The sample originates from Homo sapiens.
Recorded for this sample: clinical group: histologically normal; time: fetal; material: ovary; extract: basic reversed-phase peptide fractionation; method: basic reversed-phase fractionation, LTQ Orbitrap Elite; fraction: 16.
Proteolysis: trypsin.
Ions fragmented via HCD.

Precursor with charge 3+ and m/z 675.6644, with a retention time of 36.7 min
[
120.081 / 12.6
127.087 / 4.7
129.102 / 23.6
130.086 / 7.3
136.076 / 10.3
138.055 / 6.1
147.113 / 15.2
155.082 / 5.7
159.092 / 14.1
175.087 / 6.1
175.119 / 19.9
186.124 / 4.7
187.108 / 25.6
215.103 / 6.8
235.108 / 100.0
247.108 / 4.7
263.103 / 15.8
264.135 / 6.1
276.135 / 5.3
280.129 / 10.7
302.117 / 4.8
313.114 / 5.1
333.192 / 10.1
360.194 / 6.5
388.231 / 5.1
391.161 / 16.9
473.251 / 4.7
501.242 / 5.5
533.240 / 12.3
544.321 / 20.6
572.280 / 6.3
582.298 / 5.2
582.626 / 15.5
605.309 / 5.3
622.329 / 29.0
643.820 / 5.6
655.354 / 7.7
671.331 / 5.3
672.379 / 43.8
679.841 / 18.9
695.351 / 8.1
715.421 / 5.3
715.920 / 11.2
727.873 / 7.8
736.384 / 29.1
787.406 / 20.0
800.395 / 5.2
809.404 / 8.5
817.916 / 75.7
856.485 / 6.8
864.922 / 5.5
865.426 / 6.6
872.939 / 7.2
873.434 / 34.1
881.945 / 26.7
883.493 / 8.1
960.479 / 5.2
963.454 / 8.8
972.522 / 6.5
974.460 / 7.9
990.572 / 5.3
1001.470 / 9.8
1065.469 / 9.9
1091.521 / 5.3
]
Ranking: {"DFQYIDRDGKDQGVNVR": "near certain"}
PTMs: none; Calculated monoisotopic mass: 2023.9712 Da; Error: +0.1 ppm; Matched intensity: 62%; Cleavages seen: 11 of 16; Protein match: Epsin-3 (EPN3, Q9H201); Protein's organism: Homo sapiens; Neutral mass: 2023.971 Da; Stretches of unproven order: D1-F2, R7-D8, G9-K10, G13-V14, N15-V16
Peak annotations: 175.119 (y(1)) | 388.231 (y(3)) | 544.321 (y(5)) | 672.379 (y(6)) | 787.406 (y(7)) | 972.522 (y(9)) | 622.329 (y(11)++) | 679.841 (y(12)++) | 736.384 (y(13)++) | 817.916 (y(14)++) | 881.945 (y(15)++) | 263.103 (b(2)) | 391.161 (b(3)) | 655.354 (y(6)-NH3) | 671.331 (y(12)-NH3++) | 727.873 (y(13)-NH3++) | 809.404 (y(14)-NH3++) | 872.939 (y(15)-H2O++) | 873.434 (y(15)-NH3++) | 235.108 (a(2)) | 186.124 (internal GK) | 276.135 (internal FQ) | 120.081 (immonium F) | 136.076 (immonium Y)